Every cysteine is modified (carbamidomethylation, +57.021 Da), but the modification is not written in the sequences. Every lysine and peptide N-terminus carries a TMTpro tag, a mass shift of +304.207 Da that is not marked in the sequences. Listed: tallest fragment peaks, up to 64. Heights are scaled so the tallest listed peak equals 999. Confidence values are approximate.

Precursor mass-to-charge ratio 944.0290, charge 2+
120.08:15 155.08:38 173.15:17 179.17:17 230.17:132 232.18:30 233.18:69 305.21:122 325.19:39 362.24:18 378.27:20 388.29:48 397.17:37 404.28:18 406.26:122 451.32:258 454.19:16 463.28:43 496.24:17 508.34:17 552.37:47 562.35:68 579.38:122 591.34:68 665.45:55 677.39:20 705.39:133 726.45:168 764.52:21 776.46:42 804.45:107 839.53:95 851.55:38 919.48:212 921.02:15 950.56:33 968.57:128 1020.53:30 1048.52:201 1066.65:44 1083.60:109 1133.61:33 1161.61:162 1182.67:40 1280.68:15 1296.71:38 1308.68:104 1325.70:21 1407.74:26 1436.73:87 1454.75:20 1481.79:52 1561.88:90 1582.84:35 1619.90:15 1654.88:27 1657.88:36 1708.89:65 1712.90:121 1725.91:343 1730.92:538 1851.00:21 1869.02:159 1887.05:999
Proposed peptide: TGQNVDELFQK
Estimated confidence: secure
PTMs: only the fixed ones
Molecular formula: C71[13C]14H137N17[15N]4O26
Calculated monoisotopic mass: 1886.0395 Da
Intensity explained: 62%
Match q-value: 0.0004
Taxon: Python bivittatus
Measured neutral mass: 1886.043 Da
Ions assigned: y1 451.32, y2 579.38, y3 726.45, y4 839.53, y5 968.57, y6 1083.60, y7 1182.67, y8 1296.71, y10 1481.79, b1 406.26, b2 463.28, b3 591.34, b4 705.39, b5 804.45, b6 919.48, b7 1048.52, b8 1161.61, b9 1308.68, b10 1436.73, y2-NH3 562.35, y5-H2O 950.56, y9-NH3 1407.74, a1 378.27, a4 677.39, a5 776.46, a7 1020.53, a8 1133.61, a9 1280.68, precursor 1887.05, immonium F 120.08, tag ion 305.21

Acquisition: This one is from Python bivittatus. Proteins were subjected to digestion with trypsin. MS instrument: Q Exactive HF-X. Fragment m/z values are singly charged equivalents where a charge could be assigned, and as recorded otherwise.